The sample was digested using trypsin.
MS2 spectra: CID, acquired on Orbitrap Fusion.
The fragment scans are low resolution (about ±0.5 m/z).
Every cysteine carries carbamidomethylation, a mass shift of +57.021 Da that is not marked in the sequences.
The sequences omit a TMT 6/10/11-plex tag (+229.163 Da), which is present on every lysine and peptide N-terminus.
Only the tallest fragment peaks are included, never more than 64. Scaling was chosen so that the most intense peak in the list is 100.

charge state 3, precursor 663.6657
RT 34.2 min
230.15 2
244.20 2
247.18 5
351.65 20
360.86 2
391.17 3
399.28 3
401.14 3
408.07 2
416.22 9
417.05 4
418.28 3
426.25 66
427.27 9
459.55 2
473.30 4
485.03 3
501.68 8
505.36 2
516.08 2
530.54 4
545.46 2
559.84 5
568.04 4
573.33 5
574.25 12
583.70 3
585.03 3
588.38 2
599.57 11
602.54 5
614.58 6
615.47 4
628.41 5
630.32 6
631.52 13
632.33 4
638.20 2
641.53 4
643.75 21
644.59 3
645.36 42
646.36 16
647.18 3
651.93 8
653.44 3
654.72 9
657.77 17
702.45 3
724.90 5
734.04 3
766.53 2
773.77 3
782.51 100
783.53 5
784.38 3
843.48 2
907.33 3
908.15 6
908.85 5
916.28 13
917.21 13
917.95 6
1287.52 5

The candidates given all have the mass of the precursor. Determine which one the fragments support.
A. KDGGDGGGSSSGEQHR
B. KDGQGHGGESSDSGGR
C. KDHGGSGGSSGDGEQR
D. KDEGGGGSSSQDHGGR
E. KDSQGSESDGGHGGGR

Which one? D, KDEGGGGSSSQDHGGR. Matching the b and y ions to the spectrum gives 8 for A, 7 for B, 7 for C, 14 for D and 8 for E.

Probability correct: 0.98
Fragment assignments: 426.25 y4+, 843.48 y8+, 1287.52 y14+, 702.45 b2+, 351.65 b2++, 416.22 b3++, 574.25 b8++, 724.90 b11++, 782.51 b12++, 908.15 b15++, 657.77 p-H2O+++, 427.27 y4+ isotope